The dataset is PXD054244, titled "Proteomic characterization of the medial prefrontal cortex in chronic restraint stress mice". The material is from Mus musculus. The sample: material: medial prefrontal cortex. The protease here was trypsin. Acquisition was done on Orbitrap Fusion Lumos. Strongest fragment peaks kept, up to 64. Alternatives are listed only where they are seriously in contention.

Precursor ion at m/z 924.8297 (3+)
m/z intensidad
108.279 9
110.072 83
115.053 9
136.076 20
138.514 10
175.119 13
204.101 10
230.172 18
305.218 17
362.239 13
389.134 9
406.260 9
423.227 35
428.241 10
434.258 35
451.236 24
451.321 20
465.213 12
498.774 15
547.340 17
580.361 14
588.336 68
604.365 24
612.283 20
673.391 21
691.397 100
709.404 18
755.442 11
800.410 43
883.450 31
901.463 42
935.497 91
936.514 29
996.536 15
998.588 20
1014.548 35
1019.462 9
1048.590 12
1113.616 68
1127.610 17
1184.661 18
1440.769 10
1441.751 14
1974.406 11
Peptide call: [TMTpro]-EIGSPPLDPTEHFLPEEEK[TMTpro]
Confidence in the match: 0.99
PTMs: a TMTpro tag on the N-terminus and a TMTpro tag on K19
Elemental formula: C113[13C]14H196N24[15N]4O40
Precursor mass error: +5.7 ppm
Matched intensity: 55%
Backbone bonds with an ion: 12 of 18
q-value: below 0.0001
From protein: KIF-binding protein (Kifbp, Q6ZPU9)
Protein positions: 171-189
Taxon: Mus musculus
Order not shown by the fragments: P5-L7, P9-E11, H12-F13, P15-E16
Interpreted peaks:
m/z 691.397: b4
m/z 935.497: y5
m/z 110.072: H immonium
m/z 1113.616: b8
m/z 434.258: b1
m/z 423.227: PPLD internal
m/z 604.365: b3
m/z 673.391: b4-H2O
m/z 612.283: PTEHF internal
m/z 998.588: b7
m/z 451.321: y1
m/z 709.404: y3
m/z 305.218: tag ion
m/z 547.340: b2
m/z 580.361: y2
m/z 1048.590: y6
m/z 465.213: PTEH internal
m/z 1440.769: b11
m/z 406.260: a1